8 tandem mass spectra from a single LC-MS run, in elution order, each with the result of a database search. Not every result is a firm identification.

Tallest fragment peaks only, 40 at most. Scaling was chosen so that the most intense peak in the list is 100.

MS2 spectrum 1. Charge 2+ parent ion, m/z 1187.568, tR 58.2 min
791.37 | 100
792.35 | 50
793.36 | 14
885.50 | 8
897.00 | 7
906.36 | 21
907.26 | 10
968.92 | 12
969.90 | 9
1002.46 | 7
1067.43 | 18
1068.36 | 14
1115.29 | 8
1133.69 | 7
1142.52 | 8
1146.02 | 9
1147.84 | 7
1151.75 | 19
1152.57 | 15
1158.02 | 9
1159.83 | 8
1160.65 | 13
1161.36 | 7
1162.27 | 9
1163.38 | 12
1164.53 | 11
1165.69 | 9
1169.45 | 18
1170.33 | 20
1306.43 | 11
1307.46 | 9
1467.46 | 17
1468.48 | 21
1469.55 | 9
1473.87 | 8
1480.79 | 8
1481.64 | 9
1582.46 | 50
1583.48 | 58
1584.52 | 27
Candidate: YRVENLYEGPMDDPYATAIR with an M+1 precursor
Reliability: tentative, 60%
Assigned peaks: 791.37 -> y7 | 906.36 -> y8 | 1306.43 -> y12 | 1067.43 -> b8 | 1467.46 -> b12 | 1582.46 -> b13 | 792.35 -> y7 isotope | 907.26 -> y8 isotope | 1068.36 -> b8 isotope | 1307.46 -> y12 isotope | 1583.48 -> b13 isotope

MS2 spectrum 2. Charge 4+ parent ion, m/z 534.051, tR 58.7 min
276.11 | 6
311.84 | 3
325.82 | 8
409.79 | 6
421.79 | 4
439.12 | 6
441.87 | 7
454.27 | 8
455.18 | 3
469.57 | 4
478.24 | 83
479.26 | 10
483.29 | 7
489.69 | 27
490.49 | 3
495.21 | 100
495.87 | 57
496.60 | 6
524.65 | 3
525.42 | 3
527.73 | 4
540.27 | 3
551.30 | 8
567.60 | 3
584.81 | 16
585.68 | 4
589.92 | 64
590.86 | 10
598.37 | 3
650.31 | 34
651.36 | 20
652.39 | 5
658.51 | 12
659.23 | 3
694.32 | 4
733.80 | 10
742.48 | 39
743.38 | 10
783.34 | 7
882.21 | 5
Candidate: KLVLPVPAFNVIN(deam)GGSHAGNK
Reliability: tentative, 45%
Runners-up: KIVLPVPAFNVIN(deam)GGSHAGNK - tentative, 45%
The sequence fits with Ile and with Leu.
Assigned peaks for the leading candidate: 421.79 -> y9^2+ | 478.24 -> y10^2+ | 527.73 -> y11^2+ | 584.81 -> y12^2+ | 658.51 -> y13^2+ | 742.48 -> y15^2+ | 495.21 -> y15^3+ | 454.27 -> b4 | 551.30 -> b5 | 276.11 -> b5^2+ | 650.31 -> b6 | 325.82 -> b6^2+ | 409.79 -> b8^2+ | 483.29 -> b9^2+ | 540.27 -> b10^2+ | 589.92 -> b11^2+ | 733.80 -> y15-NH3^2+ or y15-H2O^2+ | 455.18 -> b4 isotope

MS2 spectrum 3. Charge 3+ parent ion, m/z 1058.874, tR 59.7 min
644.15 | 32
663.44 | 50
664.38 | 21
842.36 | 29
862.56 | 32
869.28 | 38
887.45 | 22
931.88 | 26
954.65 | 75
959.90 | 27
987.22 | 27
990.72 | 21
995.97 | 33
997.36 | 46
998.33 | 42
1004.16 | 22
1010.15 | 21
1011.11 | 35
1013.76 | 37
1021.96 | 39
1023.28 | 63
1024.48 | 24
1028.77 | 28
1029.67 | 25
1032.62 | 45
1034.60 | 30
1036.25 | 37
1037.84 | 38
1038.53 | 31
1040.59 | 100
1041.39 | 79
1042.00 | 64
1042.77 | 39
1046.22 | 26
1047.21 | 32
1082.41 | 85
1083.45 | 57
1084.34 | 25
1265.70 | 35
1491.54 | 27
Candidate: RNVEDLIMNVGAGGGGAAPVAAAPAGAAAPAAEEK with an M+1 precursor
Reliability: tentative, 60%
Assigned peaks: 644.15 -> y6 | 1082.41 -> y12 | 1491.54 -> y17 | 931.88 -> y23^2+ | 995.97 -> y25^2+ | 842.36 -> b18^2+ | 1011.11 -> b22^2+ | 1265.70 -> b29^2+ | 1083.45 -> y12 isotope

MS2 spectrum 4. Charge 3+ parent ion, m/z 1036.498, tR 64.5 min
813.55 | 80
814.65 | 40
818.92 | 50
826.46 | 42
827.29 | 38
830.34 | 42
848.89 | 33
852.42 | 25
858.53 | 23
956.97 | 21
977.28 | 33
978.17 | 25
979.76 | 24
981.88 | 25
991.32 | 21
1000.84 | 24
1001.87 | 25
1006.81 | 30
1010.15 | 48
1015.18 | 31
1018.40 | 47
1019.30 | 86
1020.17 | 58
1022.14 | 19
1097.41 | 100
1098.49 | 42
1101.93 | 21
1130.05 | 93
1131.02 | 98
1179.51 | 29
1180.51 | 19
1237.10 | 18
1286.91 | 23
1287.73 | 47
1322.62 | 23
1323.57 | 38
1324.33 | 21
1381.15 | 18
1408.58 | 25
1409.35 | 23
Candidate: YGQDATNVGDEGGFAPN(deam)IQENKEGLELLK
Reliability: speculative, 35%
Runners-up: YGQDATNVGDEGGFAPNIQEN(deam)KEGLELLK - speculative, 35%; YGQDATNVGDEGGFAPNIQ(deam)ENKEGLELLK - speculative, 15%
The doubt is over which residue is modified.
Assigned peaks for the leading candidate: 813.55 -> y14^2+ | 848.89 -> y15^2+ | 979.76 -> y18^2+ | 1101.93 -> y20^2+ | 1130.05 -> y21^2+ | 1237.10 -> y23^2+ | 858.53 -> y24^3+ | 1322.62 -> y25^2+ | 1179.51 -> y22^2+ or a12

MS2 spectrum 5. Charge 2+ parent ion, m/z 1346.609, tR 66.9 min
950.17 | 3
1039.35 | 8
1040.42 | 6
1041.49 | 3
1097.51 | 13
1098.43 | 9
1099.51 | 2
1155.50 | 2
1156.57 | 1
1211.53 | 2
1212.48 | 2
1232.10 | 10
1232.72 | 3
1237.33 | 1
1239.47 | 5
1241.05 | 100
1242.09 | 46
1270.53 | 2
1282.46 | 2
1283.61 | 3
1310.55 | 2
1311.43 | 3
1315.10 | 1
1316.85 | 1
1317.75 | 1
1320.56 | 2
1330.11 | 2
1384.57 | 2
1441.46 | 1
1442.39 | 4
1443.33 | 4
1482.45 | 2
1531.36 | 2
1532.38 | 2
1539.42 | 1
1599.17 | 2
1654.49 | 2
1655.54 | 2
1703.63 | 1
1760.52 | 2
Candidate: no peptide assigned

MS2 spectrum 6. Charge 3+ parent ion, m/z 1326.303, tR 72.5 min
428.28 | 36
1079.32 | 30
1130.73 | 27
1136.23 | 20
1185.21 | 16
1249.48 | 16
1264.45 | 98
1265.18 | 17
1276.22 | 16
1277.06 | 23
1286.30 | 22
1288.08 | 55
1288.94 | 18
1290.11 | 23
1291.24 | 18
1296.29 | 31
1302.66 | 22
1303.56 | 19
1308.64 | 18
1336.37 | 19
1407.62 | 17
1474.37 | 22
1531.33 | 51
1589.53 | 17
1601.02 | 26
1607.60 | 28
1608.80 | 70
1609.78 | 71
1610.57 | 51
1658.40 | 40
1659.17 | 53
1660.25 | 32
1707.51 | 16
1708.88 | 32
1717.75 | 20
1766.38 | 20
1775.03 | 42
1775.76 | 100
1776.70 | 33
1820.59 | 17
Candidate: DAPMFVVGVNEHEYKPDLDIVSNASC(cam)TTNC(cam)LAPLAK with an M+1 precursor
Reliability: tentative, 50%
Runners-up: DAPMFVVGVN(deam)EHEYKPDLDIVSNASC(cam)TTNC(cam)LAPLAK - speculative, 20%; DAPMFVVGVNEHEYKPDLDIVSNASC(cam)TTN(deam)C(cam)LAPLAK - speculative, 10%
Assigned peaks for the leading candidate: 428.28 -> y4 | 1607.60 -> y15 | 1130.73 -> y21^2+ | 1276.22 -> y23^2+ | 1608.80 -> y29^2+ | 1658.40 -> y30^2+ | 1707.51 -> y31^2+ | 1296.29 -> b12 | 1079.32 -> b19^2+ | 1185.21 -> b21^2+ | 1775.03 -> b32^2+ | 1589.53 -> y15-H2O | 1407.62 -> b13-H2O

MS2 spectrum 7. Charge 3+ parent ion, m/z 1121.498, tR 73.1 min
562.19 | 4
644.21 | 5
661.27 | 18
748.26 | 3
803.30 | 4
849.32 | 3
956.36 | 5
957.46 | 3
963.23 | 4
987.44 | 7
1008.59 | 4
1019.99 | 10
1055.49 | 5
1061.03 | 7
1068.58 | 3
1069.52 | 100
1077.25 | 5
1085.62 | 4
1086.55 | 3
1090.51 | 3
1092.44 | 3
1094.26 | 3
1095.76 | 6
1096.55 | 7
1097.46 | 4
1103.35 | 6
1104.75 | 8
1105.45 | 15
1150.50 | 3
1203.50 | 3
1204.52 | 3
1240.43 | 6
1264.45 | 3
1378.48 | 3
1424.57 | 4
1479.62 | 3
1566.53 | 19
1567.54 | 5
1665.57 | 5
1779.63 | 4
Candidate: LGDLMNESHYSC(cam)SVLYEC(cam)SC(cam)PELEELVK with an M+1 precursor
Reliability: tentative, 60%
Assigned peaks: 956.36 -> y8 | 644.21 -> b6 | 957.46 -> y8 isotope

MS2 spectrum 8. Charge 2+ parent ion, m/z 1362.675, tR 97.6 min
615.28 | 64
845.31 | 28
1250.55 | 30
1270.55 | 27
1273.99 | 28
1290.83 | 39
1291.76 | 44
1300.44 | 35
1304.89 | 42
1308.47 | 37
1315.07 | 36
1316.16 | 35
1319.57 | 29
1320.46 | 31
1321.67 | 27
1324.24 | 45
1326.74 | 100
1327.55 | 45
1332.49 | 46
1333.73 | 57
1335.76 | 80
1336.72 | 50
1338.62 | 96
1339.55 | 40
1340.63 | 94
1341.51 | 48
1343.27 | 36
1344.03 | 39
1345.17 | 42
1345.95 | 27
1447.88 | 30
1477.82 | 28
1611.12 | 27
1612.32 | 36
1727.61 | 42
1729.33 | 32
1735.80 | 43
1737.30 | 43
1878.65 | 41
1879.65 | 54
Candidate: no reliable match

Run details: Digestion was done with trypsin. The fragmentation method was CID. Fragments were measured at unit resolution, so match them within 0.5 m/z.